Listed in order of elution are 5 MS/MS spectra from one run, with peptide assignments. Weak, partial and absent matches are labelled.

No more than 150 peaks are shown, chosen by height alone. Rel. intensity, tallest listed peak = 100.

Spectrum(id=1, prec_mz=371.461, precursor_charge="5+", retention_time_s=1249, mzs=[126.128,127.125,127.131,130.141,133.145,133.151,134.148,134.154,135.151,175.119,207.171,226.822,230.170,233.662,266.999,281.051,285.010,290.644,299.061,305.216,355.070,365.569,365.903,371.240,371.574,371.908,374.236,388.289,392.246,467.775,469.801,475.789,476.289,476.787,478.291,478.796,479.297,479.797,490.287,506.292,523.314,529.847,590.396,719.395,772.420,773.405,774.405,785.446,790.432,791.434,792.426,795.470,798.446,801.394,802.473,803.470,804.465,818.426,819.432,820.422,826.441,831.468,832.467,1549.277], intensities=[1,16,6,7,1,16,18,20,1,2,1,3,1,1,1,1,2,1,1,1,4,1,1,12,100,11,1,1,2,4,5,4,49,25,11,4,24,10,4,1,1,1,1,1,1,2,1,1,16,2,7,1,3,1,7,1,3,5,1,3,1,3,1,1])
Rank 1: not identified
Precursor neutral mass: 1852.269 Da

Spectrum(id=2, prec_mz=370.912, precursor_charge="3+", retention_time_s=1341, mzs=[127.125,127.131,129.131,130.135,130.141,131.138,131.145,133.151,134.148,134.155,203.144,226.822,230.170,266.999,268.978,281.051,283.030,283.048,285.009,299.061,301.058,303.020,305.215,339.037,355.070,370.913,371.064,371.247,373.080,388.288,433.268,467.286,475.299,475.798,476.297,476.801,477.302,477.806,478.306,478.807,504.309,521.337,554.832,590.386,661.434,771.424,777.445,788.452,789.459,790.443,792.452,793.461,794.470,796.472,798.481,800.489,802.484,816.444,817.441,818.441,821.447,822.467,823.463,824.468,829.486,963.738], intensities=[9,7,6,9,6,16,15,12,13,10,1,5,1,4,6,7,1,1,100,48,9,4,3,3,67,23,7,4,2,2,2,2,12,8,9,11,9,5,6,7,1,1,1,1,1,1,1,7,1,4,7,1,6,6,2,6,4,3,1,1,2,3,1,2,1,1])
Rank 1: unknown
Precursor neutral mass: 1109.714 Da

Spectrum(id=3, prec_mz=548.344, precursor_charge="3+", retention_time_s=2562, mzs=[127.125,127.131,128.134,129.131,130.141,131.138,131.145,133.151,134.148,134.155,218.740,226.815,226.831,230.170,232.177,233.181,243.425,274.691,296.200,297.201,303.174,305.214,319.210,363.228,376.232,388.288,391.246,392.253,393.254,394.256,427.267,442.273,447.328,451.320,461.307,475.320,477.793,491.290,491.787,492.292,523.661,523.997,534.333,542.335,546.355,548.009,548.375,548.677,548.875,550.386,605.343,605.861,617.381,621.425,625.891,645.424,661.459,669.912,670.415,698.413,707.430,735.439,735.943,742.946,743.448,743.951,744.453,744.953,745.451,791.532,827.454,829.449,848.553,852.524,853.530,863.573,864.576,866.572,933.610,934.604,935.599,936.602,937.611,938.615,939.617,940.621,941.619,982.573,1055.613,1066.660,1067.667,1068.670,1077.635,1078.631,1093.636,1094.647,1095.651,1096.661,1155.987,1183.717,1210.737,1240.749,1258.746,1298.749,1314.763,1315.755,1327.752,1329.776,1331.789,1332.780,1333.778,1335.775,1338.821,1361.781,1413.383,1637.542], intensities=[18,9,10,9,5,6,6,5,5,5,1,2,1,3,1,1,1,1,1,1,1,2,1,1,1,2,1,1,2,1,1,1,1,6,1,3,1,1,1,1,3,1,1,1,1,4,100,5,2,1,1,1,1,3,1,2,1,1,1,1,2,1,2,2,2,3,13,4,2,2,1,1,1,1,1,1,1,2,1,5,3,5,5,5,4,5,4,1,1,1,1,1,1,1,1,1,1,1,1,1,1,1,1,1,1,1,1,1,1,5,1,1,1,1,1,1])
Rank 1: none found
Precursor neutral mass: 1642.010 Da

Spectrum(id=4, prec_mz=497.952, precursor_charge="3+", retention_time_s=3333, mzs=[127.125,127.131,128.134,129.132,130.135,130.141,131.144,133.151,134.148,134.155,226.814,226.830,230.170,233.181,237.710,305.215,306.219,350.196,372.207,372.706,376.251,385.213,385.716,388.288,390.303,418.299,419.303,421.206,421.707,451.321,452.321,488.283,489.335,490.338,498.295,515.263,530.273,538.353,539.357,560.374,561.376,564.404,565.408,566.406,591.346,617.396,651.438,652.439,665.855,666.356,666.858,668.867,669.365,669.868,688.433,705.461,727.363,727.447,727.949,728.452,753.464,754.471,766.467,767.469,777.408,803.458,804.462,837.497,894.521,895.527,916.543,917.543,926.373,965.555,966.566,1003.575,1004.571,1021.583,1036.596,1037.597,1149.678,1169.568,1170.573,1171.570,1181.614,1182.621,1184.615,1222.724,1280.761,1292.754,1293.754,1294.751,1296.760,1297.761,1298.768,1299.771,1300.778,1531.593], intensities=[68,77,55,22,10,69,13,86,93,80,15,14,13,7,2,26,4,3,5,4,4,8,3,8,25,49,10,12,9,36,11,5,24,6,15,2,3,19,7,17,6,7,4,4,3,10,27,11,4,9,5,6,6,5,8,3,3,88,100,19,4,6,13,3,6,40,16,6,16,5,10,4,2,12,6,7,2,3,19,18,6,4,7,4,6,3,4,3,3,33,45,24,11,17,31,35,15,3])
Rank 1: unassigned
Precursor neutral mass: 1490.834 Da

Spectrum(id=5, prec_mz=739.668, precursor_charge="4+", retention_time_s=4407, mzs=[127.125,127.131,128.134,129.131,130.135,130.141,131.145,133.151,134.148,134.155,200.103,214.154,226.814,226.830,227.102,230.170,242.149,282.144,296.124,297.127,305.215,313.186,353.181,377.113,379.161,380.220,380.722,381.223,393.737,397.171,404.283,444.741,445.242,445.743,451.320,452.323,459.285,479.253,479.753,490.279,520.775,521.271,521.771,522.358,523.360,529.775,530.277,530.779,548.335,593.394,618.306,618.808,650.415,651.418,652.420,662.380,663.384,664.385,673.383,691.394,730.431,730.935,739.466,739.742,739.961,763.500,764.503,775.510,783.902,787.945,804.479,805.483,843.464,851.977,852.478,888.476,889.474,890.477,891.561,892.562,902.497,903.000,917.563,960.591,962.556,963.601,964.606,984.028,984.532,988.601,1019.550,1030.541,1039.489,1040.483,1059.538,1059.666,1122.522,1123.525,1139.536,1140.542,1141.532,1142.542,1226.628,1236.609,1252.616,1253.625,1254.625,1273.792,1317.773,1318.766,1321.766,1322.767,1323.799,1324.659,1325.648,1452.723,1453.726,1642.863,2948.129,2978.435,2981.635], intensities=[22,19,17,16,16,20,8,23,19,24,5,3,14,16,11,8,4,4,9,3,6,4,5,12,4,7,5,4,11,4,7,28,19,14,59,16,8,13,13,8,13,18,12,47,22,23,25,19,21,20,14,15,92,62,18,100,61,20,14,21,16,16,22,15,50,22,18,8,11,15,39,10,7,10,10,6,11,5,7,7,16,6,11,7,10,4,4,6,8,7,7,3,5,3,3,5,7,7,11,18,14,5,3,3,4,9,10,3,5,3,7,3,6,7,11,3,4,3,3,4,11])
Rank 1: no confident match
Precursor neutral mass: 2954.643 Da
A peptide near this m/z would explain some peaks: [TMTpro]-TTPSIIAYTQDGETLVGQPAK[TMTpro]R (4+), giving b4 691.394, y4 775.510, b5 804.479, b6 917.563, y6 960.591, b7 988.601, y7 1059.666, y9 1273.792

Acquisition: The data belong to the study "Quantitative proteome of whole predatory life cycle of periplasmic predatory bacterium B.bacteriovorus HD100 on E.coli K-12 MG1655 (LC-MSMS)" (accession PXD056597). The sample comes from Bdellovibrio bacteriovorus HD100. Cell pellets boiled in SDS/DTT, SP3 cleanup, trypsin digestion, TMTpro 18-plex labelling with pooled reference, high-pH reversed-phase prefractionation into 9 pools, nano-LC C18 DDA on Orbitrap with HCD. Sample details: strain: HD100 and K-12 MG1655; material: cell pellet; genotype: wild type; medium: Ca/HEPES buffer. Digestion was done with trypsin. The peptides were measured on Orbitrap Fusion Lumos.